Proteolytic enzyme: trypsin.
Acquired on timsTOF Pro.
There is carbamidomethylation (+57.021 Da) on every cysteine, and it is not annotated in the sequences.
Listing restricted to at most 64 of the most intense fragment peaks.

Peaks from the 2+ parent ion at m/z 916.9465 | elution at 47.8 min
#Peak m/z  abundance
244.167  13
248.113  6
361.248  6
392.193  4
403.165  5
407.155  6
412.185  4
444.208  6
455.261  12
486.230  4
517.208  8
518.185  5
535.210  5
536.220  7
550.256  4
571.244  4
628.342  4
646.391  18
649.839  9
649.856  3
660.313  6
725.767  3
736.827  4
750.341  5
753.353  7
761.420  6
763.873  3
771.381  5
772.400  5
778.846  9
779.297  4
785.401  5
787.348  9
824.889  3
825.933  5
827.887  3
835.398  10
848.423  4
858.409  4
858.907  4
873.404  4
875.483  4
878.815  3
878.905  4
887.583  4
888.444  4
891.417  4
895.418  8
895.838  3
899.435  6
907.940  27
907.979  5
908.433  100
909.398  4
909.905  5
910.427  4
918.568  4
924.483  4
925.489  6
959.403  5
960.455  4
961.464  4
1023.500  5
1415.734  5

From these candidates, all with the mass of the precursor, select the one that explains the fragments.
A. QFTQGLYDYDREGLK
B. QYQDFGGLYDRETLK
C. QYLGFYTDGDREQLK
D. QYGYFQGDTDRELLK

B.

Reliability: high
Matched peaks:
precursor-NH3(2+)	908.43
precursor-H2O(2+)	907.94
y5	646.39
b13(2+)	787.35
y11(2+)	649.84
b13-NH3(2+)	778.85
b4-H2O	517.21
y6	761.42
y3	361.25
YQD internal	407.16
y13(2+)	771.38
b3-NH3	403.17
b4-NH3	518.19
b4	535.21
b8-H2O	891.42
a3	392.19
y7	924.48
b7-NH3	779.30
b8	909.40
b12(2+)	736.83